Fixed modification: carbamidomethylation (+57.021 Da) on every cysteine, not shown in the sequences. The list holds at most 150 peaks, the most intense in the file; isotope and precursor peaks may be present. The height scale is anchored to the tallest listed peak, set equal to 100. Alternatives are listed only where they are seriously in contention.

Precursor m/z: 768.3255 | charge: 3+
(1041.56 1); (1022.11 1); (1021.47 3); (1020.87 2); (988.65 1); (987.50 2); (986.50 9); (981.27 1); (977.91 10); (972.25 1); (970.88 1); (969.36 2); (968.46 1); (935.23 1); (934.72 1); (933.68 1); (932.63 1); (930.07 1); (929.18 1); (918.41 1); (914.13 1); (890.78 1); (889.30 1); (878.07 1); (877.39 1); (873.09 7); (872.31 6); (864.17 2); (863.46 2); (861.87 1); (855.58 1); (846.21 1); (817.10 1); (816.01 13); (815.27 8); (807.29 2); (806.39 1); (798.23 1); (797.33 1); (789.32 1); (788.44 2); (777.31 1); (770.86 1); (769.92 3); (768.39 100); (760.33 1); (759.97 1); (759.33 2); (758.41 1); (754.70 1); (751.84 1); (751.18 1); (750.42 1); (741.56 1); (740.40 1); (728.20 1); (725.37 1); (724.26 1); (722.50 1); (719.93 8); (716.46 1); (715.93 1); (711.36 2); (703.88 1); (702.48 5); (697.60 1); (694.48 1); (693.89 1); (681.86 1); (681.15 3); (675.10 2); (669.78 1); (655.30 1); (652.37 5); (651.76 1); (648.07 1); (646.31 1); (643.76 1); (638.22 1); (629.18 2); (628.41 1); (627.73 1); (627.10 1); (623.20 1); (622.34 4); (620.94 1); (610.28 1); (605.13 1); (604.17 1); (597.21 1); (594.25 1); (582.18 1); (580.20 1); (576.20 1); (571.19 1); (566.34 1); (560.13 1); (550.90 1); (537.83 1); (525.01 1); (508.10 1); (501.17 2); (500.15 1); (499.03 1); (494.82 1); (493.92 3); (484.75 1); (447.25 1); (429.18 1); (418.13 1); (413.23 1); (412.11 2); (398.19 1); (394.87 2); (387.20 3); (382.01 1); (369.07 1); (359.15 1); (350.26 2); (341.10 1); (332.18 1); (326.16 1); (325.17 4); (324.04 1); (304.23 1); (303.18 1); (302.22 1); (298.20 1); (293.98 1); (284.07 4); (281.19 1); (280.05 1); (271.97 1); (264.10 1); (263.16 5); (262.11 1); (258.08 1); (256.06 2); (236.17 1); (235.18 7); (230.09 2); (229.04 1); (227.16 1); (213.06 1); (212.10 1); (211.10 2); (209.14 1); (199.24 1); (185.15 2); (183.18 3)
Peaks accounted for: 235.18 (a2+), 262.11 (y2+), 263.16 (b2+), 332.18 (b3-H2O+), 350.26 (b3+), 394.87 (y6++), 447.25 (b4+), 493.92 (y8++), 500.15 (y4+), 582.18 (y14+++), 622.34 (y10++), 628.41 (y5+), 652.37 (y16+++), 702.48 (y11++), 788.44 (y6+), 815.27 (y13++), 872.31 (y14++), 889.30 (y7+), 929.18 (y15++), 977.91 (y16++), 986.50 (y8+), 987.50 (y8+ M+1)
Suggested sequence: DFSPINPECPCPTCQTHSR - confident, 99%
Modified residues: only the fixed ones
Mass error: -0.8 ppm
Matched intensity: 24%
Backbone bonds with an ion: 13 of 18
Source protein: Queuine tRNA-ribosyltransferase catalytic subunit 1 (Qtrt1, Q9JMA2)
Neutral mass: 2301.955 Da

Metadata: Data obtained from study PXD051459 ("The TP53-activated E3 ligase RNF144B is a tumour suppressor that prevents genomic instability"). Species of origin: Mus musculus. Cleaved with trypsin. Instrument: Orbitrap Eclipse, HCD. Fragment m/z values are accurate only to about 0.5.